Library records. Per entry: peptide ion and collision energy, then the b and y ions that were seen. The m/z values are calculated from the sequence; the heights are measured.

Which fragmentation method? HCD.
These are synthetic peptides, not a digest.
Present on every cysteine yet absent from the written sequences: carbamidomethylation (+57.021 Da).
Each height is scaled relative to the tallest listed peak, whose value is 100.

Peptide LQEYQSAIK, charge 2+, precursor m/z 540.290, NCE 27
147.11   8% <y1>
242.15   54% <b2>
260.20   3% <y2>
371.19   11% <b3>
418.27   5% <y4>
483.75   20% <y8²⁺>
546.32   6% <y5>
709.39   22% <y6>
838.43   100% <y7>
933.47   3% <b8>
966.49   8% <y8>

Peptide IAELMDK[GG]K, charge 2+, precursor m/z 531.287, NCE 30
147.11   13% <y1>
185.13   88% <b2>
314.17   54% <b3>
374.70   5% <y5²⁺>
389.25   52% <y2>
427.26   7% <b4>
439.23   4% <y6²⁺>
474.74   7% <y7²⁺>
504.28   37% <y3>
635.32   77% <y4>
748.40   69% <y5>
877.44   100% <y6>
948.48   95% <y7>

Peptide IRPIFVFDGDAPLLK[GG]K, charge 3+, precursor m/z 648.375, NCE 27
147.11   19% <y1>
270.19   8% <b2>
314.20   3% <b5²⁺>
356.74   53% <y5²⁺>
363.74   8% <b6²⁺>
389.25   15% <y2>
392.26   9% <y6²⁺>
437.27   5% <b7²⁺>
449.77   4% <y7²⁺>
478.28   4% <y8²⁺>
480.33   10% <b4>
494.78   7% <b8²⁺>
502.33   15% <y3>
523.30   5% <b9²⁺>
535.80   5% <y9²⁺>
580.81   20% <b10²⁺>
609.33   10% <y10²⁺>
615.42   10% <y4>
627.40   43% <b5>
658.86   2% <y11²⁺>
664.85   2% <b12²⁺>
712.47   100% <y5>
726.47   76% <b6>
783.51   14% <y6>
837.47   2% <y14²⁺>
873.53   19% <b7>
898.54   13% <y7>
915.52   2% <y15²⁺>
955.56   20% <y8>
988.56   10% <b8>
1045.58   4% <b9>
1070.58   24% <y9>
1160.61   20% <b10>
1217.65   9% <y10>
1231.65   20% <b11>

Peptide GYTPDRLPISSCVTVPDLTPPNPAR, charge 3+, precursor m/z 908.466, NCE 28
175.12   1% <y1>
221.09   3% <b2>
322.14   5% <b3>
326.18   11% <y6²⁺>
343.21   3% <y3>
539.29   9% <y10²⁺>
554.30   4% <y5>
588.82   1% <y11²⁺>
651.36   35% <y6>
674.32   2% <b12²⁺>
690.32   2% <b6>
723.86   3% <b13²⁺>
752.40   10% <y7>
774.38   5% <b14²⁺>
803.40   6% <b7>
823.91   3% <b15²⁺>
865.49   10% <y8>
900.46   1% <b8>
980.52   5% <y9>
1013.54   11% <b9>
1077.57   100% <y10>
1100.57   4% <b10>
1176.64   4% <y11>
1187.61   4% <b11>
1201.63   2% <y22²⁺>
1277.68   7% <y12>
1347.64   3% <b12>
1376.75   2% <y13>
1446.70   2% <b13>
1547.75   1% <b14>
1646.82   6% <b15>

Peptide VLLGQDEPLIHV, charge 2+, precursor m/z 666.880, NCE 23
118.09   1% <y1>
213.16   62% <b2>
255.15   17% <y2>
326.24   21% <b3>
368.23   3% <y3>
383.27   6% <b4>
475.75   6% <y8²⁺>
504.26   4% <y9²⁺>
511.32   8% <b5>
560.80   100% <y10²⁺>
578.37   29% <y5>
608.34   16% <b11²⁺>
617.35   22% <y11²⁺>
626.35   5% <b6>
707.41   10% <y6>
755.39   9% <b7>
822.44   29% <y7>
950.49   14% <y8>
965.53   2% <b9>
1007.52   81% <y9>
1078.61   8% <b10>
1120.60   52% <y10>
1215.67   2% <b11>
1233.68   1% <y11>

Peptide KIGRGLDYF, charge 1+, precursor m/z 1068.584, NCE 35
329.15   2% <y2>
455.31   17% <b4>
512.33   2% <b5>
625.41   4% <b6>
740.44   100% <b7>
770.38   2% <y6>
827.40   4% <y7>
903.50   6% <b8>
940.49   1% <y8>